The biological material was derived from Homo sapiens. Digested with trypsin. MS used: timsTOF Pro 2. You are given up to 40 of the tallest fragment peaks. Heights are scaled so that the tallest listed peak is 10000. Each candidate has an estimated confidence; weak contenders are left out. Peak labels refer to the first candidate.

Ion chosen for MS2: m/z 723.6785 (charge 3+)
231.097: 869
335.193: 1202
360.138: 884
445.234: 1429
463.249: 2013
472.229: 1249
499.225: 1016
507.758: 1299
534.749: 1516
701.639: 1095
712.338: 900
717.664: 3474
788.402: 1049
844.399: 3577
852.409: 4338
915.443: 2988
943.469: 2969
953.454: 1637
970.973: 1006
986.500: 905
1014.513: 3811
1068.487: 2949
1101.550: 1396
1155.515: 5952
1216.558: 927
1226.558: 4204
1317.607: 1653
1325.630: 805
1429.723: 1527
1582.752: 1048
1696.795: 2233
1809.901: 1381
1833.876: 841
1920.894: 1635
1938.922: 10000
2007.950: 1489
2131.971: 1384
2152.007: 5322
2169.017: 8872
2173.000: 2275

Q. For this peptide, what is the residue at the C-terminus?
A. Lysine, symbol K.

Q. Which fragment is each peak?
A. y3 +TSK (335.193), y4 +Q (463.249), y7 +EM(ox)I (852.409), y8 +T (953.454), y9 +N(deam) (1068.487), y9(2+) (534.749), y10 +S (1155.515), y11 +A (1226.558), y12 +V (1325.630), y14 +KE (1582.752), y15 +N (1696.795), y16 +L (1809.901), y17 +E (1938.922), b2 +TE (231.097), b3 +E (360.138), b7 (844.399), b8 +V (943.469), b9 +A (1014.513), b9(2+) (507.758), b10 +S (1101.550), b11 +N(deam) (1216.558), b12 +T (1317.607), y4-H2O (445.234), y17-H2O (1920.894), prec-H2O(3+) (717.664), prec (2169.017)

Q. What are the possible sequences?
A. TEELNKEVASN(deam)TEM(ox)IQTSK
Confidence: very strong

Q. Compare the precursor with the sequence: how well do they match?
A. The calculated m/z equals 723.6791; accordingly, the error equals -0.8 ppm.

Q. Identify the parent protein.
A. Keratin, type I cytoskeletal 15 (KRT15, P19012), residues 301 to 319.

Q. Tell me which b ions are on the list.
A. b2, b3, b7, b8, b9, b10, b11 and b12.